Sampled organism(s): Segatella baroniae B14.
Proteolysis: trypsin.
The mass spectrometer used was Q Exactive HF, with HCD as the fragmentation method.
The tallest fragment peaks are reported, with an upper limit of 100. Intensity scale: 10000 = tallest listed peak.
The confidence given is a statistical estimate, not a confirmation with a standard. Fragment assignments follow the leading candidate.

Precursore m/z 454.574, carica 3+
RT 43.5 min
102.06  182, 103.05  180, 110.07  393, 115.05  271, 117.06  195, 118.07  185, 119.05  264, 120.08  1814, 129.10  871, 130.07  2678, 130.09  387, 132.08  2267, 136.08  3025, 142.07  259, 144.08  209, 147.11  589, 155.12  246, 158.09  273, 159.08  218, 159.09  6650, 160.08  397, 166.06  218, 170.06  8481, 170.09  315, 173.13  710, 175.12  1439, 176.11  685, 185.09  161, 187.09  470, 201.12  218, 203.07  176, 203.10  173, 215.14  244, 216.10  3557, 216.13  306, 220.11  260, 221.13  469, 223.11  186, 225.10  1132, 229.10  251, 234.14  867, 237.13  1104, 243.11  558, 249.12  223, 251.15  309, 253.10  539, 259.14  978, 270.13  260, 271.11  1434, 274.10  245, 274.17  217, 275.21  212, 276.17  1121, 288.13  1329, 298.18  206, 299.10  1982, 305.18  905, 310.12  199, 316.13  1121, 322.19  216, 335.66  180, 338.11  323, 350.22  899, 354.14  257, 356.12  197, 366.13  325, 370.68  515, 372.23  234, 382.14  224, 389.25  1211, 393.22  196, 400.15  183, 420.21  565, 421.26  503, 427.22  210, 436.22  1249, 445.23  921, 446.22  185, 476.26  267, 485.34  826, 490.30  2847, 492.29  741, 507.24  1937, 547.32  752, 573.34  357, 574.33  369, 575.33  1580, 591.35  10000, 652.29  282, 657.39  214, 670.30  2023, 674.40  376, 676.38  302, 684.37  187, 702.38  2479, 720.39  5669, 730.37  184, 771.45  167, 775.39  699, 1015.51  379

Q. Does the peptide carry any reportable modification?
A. No, nothing to report.

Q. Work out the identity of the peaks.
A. 136.08 imm Y, 670.30 y6, 507.24 y5, 575.33 b6-H2O, 237.13 b2, 305.18 y3, 350.22 b3, 129.10 y1-H2O, 234.14 y2, 492.29 b5, 147.11 y1, 420.21 y4, 421.26 b4, 110.07 imm H, 130.09 y1-NH3, 674.40 b7-H2O, 216.13 y2-H2O, 652.29 y6-H2O, 335.66 y6 2+

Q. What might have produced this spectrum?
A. VHLAATVYSDASK
Chance of being right: 99%
Likely co-fragmented peptide: WETTITR (2+), giving 175.12 y1, 276.17 y2, 316.13 b2, 389.25 y3, 490.30 y4, 591.35 y5, 720.39 y6